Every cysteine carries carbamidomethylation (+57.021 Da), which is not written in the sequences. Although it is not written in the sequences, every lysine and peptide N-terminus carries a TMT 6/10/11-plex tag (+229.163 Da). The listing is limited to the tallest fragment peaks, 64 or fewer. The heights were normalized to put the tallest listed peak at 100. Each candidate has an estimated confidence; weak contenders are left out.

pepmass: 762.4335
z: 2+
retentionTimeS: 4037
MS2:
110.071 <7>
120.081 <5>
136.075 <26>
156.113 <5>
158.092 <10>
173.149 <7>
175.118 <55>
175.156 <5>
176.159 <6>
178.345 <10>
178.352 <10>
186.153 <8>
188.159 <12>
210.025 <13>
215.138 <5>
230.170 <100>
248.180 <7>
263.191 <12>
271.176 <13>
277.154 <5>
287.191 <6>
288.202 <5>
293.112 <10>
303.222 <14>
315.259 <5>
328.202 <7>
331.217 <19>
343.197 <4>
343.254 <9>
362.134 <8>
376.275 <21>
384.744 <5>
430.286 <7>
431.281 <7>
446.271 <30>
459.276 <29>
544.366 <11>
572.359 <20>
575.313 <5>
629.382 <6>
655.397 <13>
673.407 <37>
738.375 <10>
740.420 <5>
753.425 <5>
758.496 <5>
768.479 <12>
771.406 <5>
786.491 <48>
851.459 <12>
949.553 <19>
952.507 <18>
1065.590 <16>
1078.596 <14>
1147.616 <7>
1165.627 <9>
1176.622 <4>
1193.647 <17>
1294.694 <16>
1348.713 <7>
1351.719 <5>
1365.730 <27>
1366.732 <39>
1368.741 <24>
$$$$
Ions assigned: 136.08 -> immonium Y, 158.09 -> y1-NH3, 175.12 -> y1, 215.14 -> int(LT), 230.17 -> cleaved tag, 271.18 -> y2-NH3, 277.15 -> int(LY), 288.20 -> y2, 293.11 -> int(YE), 303.22 -> a1, 331.22 -> b1, 343.20 -> int(QLT), 431.28 -> a2, 446.27 -> y4, 459.28 -> b2, 544.37 -> a3, 572.36 -> b3, 575.31 -> y5, 655.40 -> b4-H2O, 673.41 -> b4, 738.38 -> y6, 753.43 -> parent-H2O²⁺, 758.50 -> a5, 768.48 -> b5-H2O, 786.49 -> b5, 851.46 -> y7, 949.55 -> b6, 952.51 -> y8, 1065.59 -> y9, 1078.60 -> b7, 1147.62 -> b8-H2O, 1165.63 -> b8, 1176.62 -> y10-NH3, 1193.65 -> y10
Suggested sequence: TQLTLYESALR
Certainty: confident, 99%
Mods: only the fixed ones | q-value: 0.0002

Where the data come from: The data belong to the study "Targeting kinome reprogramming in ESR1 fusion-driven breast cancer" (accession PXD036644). The study's record names Homo sapiens and Mus musculus. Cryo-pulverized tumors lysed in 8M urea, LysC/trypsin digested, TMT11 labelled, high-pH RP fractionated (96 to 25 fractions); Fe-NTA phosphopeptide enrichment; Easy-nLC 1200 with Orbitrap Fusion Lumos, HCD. Conditions of this sample: material: patient-derived xenograft tumor; clinical group: ER-positive breast cancer; fraction: 04. Peptides were generated by digestion with trypsin. Fragmentation technique: HCD.